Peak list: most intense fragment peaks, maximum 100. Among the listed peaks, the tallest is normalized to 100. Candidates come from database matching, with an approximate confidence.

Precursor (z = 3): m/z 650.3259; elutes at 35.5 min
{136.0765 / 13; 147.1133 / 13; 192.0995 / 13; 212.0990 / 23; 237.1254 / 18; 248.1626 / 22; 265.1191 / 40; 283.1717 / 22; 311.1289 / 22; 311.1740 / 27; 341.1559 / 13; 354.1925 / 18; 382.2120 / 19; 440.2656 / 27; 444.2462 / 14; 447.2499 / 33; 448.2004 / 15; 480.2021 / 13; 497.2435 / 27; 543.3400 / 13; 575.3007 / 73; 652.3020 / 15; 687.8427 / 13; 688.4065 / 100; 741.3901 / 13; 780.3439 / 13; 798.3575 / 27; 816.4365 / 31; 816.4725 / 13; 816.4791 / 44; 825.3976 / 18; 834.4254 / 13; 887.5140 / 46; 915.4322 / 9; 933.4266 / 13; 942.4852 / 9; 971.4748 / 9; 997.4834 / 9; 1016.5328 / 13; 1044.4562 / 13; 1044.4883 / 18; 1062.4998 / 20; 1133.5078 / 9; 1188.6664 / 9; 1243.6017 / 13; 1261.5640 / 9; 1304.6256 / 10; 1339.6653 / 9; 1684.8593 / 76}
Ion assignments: 147.1133 -> y1, 248.1626 -> y2, 447.2499 -> y4, 688.4065 -> y6, 816.4725 -> y7, 444.2462 -> y8++, 1016.5328 -> y9, 687.8427 -> y13++, 1684.8593 -> y16, 265.1191 -> b2, 933.4266 -> b9, 1133.5078 -> b11, 1261.5640 -> b12, 834.4254 -> y16-NH3++, 915.4322 -> b9-H2O, 1044.4562 -> b10-H2O, 237.1254 -> a2, 136.0765 -> Imm-Y
Best candidate: YTPNVADATEAQIQQATK - confident, 99%
Mods: none
Molecular formula: C83H133N23O31
Monoisotopic mass: 1947.9538 Da
Mass error: +1.1 ppm
Backbone bonds with an ion: 9 of 17
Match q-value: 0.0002
Protein: Cytochrome bd-I ubiquinol oxidase subunit 1 (cydA, P0ABJ9)
Species: Escherichia coli
Neutral mass: 1947.956 Da
Residues whose order the peaks leave open: Y1-T2, P3-V5, A6-T9, I13-Q14, Q15-A16

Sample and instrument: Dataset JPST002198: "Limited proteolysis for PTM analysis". Digest: trypsin. Run on TripleTOF 5600.